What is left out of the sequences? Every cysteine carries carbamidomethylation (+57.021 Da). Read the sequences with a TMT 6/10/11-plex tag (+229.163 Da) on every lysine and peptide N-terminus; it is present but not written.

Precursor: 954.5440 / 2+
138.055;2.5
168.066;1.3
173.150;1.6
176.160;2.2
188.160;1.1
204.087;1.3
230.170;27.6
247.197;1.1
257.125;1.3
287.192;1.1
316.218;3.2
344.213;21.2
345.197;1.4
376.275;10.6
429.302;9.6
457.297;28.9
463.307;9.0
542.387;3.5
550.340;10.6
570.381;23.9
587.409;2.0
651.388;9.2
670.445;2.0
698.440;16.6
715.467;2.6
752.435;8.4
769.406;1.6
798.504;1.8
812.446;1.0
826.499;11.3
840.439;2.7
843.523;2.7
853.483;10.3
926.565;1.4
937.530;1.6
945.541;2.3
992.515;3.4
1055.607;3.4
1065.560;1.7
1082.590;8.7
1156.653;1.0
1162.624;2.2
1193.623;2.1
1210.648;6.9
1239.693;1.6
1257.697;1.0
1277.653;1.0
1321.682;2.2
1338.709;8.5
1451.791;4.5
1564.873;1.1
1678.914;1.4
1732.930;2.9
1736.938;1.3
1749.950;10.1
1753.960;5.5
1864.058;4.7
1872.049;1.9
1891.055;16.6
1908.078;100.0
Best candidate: NLLQQQTTTTSSK (confidence 99%)
Modified residues: only the fixed ones | Mass error: +0.3 ppm | Matched intensity: 82% | Precursor neutral mass: 1907.073 Da | Order taken from the database: Q6-T7
Interpreted peaks:
230.17,cleaved tag
257.13,int QQ
316.22,a1+
344.21,b1+
376.28,y1+
429.30,a2+
457.30,b2+
463.31,y2+
542.39,a3+
550.34,y3+
570.38,b3+
651.39,y4+
670.45,a4+
698.44,b4+
752.44,y5+
798.50,a5+
826.50,b5+
853.48,y6+
937.53,b6-NH3+
945.54,prec-H2O++
1055.61,b7+
1065.56,y8-NH3+
1082.59,y8+
1156.65,b8+
1193.62,y9-NH3+
1210.65,y9+
1239.69,b9-H2O+
1257.70,b9+
1321.68,y10-NH3+
1338.71,y10+
1451.79,y11+
1564.87,y12+
1908.08,prec+

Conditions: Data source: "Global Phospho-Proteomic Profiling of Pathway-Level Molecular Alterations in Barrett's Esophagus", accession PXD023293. The material is from Homo sapiens. Biopsies lysed in 8 M urea, homogenized, reduced/alkylated, trypsin digested, TMT-11plex labelled and pooled; offline reverse-phase fractionation (discovery cohort); TiO2 phosphopeptide enrichment; Easy nLC 1200 nanoflow LC on Q Exactive HF-X, HCD; MaxQuant search. Recorded for this sample: material: esophageal biopsy; multiplexed: Barrett's esophagus, paired adjacent normal and non-Barrett's control biopsies. The digestion used trypsin. MS used: Q Exactive HF-X. These are deconvoluted peaks, so an ion of higher charge, the precursor included, can appear at its 1+ m/z.